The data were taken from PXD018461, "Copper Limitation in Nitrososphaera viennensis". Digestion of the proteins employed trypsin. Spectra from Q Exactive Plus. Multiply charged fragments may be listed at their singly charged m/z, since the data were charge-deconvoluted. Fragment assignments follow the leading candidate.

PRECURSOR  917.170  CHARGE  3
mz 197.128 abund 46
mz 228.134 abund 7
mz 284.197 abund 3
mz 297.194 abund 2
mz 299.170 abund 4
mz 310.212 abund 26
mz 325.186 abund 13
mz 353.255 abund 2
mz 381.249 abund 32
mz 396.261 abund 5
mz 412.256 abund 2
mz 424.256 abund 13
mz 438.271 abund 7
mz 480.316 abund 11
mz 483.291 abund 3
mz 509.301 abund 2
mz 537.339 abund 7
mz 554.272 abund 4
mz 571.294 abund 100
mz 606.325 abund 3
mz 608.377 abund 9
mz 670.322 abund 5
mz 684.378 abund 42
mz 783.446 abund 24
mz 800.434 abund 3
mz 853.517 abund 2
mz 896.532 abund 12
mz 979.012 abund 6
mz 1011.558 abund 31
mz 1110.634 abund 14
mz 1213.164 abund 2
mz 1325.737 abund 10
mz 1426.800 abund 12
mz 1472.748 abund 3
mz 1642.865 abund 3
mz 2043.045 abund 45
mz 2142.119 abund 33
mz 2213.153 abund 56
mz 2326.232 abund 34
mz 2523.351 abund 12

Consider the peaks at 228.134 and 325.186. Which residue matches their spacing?
Observed difference: 97.052. Matching residue: proline (P). Residue mass: 97.053.

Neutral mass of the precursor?
Multiplying (m/z − 1.00728) by 3 gives a neutral mass of 2748.488 Da.

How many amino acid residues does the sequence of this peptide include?
It contains 27 residues.

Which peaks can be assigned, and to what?
571.294 y5, 684.378 y6 +I, 783.446 y7 +V, 896.532 y8 +L, 1011.558 y9 +D, 1110.634 y10 +V, 1426.800 y13 +TSK, 2043.045 y19, 2142.119 y20 +V, 2213.153 y21 +A, 2326.232 y22 +I, 1213.164 y23++ +V, 228.134 b3 +AGV, 325.186 b4 +P, 424.256 b5 +V, 537.339 b6 +I, 608.377 b7 +A, 554.272 y5-NH3, 297.194 a4, 396.261 a5, 197.128 internal VP, 284.197 internal VIA, 310.212 internal PVI, 381.249 internal PVIA, 480.316 internal PVIAV

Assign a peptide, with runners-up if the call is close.
AGVPVIAVSNSDNVTSKVDLVIPANNR (0.99)

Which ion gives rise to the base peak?
That's y5 at m/z 571.294, in other words the last 5 residues (PANNR), charge 1+.